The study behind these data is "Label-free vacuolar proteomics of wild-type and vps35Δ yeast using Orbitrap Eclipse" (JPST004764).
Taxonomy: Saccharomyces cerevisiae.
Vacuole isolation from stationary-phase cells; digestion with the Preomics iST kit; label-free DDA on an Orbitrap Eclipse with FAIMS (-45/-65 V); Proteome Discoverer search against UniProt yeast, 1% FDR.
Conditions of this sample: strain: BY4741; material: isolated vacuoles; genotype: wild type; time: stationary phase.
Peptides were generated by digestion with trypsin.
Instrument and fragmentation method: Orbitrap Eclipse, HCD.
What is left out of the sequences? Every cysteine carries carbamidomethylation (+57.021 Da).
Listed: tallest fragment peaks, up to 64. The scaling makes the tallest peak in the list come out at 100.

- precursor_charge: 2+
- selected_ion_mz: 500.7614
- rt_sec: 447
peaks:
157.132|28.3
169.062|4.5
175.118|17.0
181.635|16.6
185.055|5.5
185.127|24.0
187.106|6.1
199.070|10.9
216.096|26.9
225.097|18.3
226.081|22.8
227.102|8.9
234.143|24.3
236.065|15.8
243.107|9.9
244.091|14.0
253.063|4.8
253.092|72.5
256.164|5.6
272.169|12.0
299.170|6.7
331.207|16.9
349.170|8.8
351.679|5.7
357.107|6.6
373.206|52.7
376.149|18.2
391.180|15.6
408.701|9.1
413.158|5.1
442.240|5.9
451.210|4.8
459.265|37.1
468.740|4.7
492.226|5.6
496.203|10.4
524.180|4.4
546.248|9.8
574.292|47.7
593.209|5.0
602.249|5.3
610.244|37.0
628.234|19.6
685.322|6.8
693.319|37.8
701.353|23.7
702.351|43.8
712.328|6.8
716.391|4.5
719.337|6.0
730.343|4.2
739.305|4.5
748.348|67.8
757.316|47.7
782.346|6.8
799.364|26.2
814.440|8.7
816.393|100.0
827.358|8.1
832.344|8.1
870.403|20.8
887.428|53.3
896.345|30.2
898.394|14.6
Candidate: LANQDQGVR
Conf.: 0.99
Modifications: none
Monoisotopic mass: 999.5098 Da
Error: -1.5 ppm
From protein: Phosphatidylinositol-3-phosphatase SAC1 (SAC1, P32368)
Termini: one end was not made by the enzyme
Labelled peaks: 816.39 (y7); 887.43 (y8); 574.29 (y5); 702.35 (y6); 459.27 (y4); 157.13 (a2); 799.36 (y7-NH3); 185.13 (b2); 870.40 (y8-NH3); 175.12 (y1); 331.21 (y3); 408.70 (y7^2+); 685.32 (y6-NH3); 299.17 (b3); 442.24 (y4-NH3); 351.68 (y6^2+)